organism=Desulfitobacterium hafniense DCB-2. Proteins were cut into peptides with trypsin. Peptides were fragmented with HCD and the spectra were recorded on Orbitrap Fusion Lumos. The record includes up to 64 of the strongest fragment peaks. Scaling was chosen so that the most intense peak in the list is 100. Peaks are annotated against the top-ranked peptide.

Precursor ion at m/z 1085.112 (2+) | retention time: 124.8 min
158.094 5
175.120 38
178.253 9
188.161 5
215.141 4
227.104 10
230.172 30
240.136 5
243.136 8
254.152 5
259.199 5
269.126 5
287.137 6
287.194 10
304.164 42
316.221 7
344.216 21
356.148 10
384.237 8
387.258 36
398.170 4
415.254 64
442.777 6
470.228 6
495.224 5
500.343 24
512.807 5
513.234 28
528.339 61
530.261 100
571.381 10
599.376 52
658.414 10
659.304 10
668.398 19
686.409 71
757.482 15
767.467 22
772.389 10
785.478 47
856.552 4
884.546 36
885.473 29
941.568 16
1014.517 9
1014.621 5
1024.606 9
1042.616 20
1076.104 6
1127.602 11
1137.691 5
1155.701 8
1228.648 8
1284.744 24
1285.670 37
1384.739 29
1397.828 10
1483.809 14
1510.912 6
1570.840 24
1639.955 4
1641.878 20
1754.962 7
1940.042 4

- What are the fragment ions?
  158.094 y1-NH3, 175.120 y1, 215.141 int(TL), 227.104 int(EP), 230.172 tag ion, 243.136 int(LE), 259.199 a1, 287.137 y2-NH3, 287.194 b1, 304.164 y2, 316.221 a2, 344.216 b2, 356.148 int(EPE), 387.258 a3, 415.254 b3, 500.343 a4, 513.234 y4-NH3, 528.339 b4, 530.261 y4, 571.381 a5, 599.376 b5, 658.414 a6, 659.304 y5, 668.398 b6-H2O, 686.409 b6, 757.482 a7, 767.467 b7-H2O, 772.389 y6, 785.478 b7, 856.552 a8, 884.546 b8, 885.473 y7, 941.568 b9, 1014.517 y8, 1014.621 a10, 1024.606 b10-H2O, 1042.616 b10, 1076.104 precursor-H2O++, 1127.602 y9, 1137.691 b11-H2O, 1155.701 b11, 1228.648 y10, 1284.744 b12, 1285.670 y11, 1384.739 y12, 1397.828 b13, 1483.809 y13, 1510.912 b14, 1570.840 y14, 1639.955 b15, 1641.878 y15, 1754.962 y16

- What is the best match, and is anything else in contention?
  {"[TMT6plex]-GGALASVVGTLELLEPEER": "very high, 99%"}

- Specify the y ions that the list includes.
  y1, y2, y4, y5, y6, y7, y8, y9, y10, y11, y12, y13, y14, y15 and y16.

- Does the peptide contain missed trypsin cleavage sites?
  Count: 0.

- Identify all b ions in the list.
  b1, b2, b3, b4, b5, b6, b7, b8, b9, b10, b11, b12, b13, b14 and b15.